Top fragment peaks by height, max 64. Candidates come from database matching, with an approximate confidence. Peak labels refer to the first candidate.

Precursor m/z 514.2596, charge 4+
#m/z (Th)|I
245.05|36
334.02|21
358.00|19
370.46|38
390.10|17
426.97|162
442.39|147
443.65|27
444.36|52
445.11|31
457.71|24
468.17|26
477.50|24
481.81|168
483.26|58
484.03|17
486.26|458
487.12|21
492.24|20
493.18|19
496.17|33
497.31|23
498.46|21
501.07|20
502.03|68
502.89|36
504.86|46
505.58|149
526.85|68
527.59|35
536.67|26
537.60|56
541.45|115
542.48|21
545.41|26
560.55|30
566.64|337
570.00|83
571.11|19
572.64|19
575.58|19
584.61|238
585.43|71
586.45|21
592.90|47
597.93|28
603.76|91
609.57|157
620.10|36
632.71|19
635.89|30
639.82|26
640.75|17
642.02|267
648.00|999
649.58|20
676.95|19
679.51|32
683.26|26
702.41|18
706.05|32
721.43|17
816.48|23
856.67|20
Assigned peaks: 526.85: y9++, 584.61: y10++ +D, 566.64: y15+++, 609.57: y16+++ +E, 648.00: y17+++ +D, 816.48: b7, 426.97: y7++ or b4-H2O
Proposed peptide: [Acetyl]-ADESKENADSLIADIHKR (prob. 99%)
Mods: acetylation on the N-terminus | Monoisotopic mass: 2053.0076 Da | Explained intensity: 41% | Protein: EF-hand calcium-binding domain-containing protein 2 (CGI_10023901, K1RM65) | Residues: 2-19 | Species: Magallana gigas | Neutral mass: 2053.009 Da | Order taken from the database: S4-N7, S10-R18

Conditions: Material from Magallana gigas was analysed. Recorded for this sample: material: gill mitochondria. Protein digestion was performed with trypsin. MS/MS fragmentation: CID. Fragment tolerance: 0.5 m/z.